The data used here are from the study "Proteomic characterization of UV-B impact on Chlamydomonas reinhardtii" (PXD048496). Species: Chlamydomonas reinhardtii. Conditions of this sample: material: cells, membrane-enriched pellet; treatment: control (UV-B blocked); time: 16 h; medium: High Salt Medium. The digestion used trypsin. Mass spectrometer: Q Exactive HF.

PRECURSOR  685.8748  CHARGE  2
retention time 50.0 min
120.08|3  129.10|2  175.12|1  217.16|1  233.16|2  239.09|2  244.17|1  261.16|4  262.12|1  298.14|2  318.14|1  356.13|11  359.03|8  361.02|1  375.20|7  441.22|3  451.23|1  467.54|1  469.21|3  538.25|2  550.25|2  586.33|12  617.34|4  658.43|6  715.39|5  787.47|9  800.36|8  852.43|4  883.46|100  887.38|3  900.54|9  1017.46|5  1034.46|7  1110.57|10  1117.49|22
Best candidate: LFNLPAEPVTGGR
Probability correct: 90%
Close rivals: none
Modified residues: none
Calculated monoisotopic mass: 1369.7354 Da
Share of listed intensity explained: 50%
Protein: Ribosome biogenesis regulatory protein (CHLRE_01g020950v5, A0A2K3E650)
Position in protein: 70-82
Precursor neutral mass: 1369.735 Da
Peak labels: y(1) 175.12, y(6) 586.33, y(9) 883.46, b(2) 261.16, b(3) 375.20, a(2) 233.16, internal-FN 262.12, internal-PAE 298.14, F immonium 120.08